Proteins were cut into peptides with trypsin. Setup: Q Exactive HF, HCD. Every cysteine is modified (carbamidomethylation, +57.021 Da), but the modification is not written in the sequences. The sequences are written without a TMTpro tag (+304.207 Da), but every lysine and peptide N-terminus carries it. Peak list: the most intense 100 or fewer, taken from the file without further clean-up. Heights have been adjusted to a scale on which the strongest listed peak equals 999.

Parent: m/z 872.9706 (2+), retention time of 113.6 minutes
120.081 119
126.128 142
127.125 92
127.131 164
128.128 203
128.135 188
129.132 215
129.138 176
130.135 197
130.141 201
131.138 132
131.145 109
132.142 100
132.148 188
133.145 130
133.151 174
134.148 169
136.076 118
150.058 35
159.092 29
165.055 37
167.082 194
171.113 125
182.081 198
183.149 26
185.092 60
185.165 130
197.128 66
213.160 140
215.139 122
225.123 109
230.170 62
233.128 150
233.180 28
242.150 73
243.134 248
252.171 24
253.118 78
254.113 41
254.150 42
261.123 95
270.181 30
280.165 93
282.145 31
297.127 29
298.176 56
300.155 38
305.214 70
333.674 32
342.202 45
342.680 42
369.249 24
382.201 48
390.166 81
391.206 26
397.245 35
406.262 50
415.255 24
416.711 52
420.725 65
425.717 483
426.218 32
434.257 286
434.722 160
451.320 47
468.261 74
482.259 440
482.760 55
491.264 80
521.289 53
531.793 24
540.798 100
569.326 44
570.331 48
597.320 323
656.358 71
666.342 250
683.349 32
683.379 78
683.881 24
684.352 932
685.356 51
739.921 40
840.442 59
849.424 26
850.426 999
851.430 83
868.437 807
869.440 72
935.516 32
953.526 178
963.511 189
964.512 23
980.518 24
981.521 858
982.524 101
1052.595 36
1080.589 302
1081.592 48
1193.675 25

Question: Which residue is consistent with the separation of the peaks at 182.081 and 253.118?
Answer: The step is 71.037; alanine (A) has residue mass 71.037 and matches it.

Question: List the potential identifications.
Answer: EYSPSLVLELGAY (99%)

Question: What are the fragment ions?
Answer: {"126.13": "tag reporter", "127.13": "tag reporter", "127.13": "tag reporter", "128.13": "tag reporter", "128.14": "tag reporter", "129.13": "tag reporter", "129.14": "tag reporter", "130.14": "tag reporter", "130.14": "tag reporter", "131.14": "tag reporter", "131.15": "tag reporter", "132.14": "tag reporter", "132.15": "tag reporter", "133.15": "tag reporter", "133.15": "tag reporter", "134.15": "tag reporter", "136.08": "Y immonium", "167.08": "internal SP-H2O", "171.11": "internal LG", "182.08": "y1+", "185.09": "internal SP", "185.17": "internal LV-CO", "213.16": "internal LV", "215.14": "internal LE-CO", "225.12": "internal LE-H2O", "242.15": "internal LGA", "243.13": "internal LE", "253.12": "y2+", "280.17": "internal PSL-H2O", "282.15": "internal ELG-H2O", "298.18": "internal PSL", "300.16": "internal ELG", "305.21": "cleaved tag", "342.20": "internal VLE", "397.25": "internal PSLV", "406.26": "a1+", "434.26": "b1+", "569.33": "a2+", "597.32": "b2+", "656.36": "a3+", "666.34": "b3-H2O+", "684.35": "b3+", "685.36": "b3+ 13C", "840.44": "a5+", "850.43": "b5-H2O+", "851.43": "b5-H2O+ 13C", "868.44": "b5+", "869.44": "b5+ 13C", "953.53": "a6+", "963.51": "b6-H2O+", "964.51": "b6-H2O+ 13C", "981.52": "b6+", "982.52": "b6+ 13C", "1052.60": "a7+", "1080.59": "b7+", "1081.59": "b7+ 13C", "1193.68": "b8+"}

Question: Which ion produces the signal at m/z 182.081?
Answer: The annotation at m/z 182.081 is y1+, which stands for the last residue (Y), charge 1+.

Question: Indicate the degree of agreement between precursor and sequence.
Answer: The mass error is +0.6 ppm, as the calculated m/z is 872.9701.

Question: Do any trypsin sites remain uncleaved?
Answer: No missed sites.

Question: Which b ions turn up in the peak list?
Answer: b1, b2, b3, b5, b6, b7 and b8.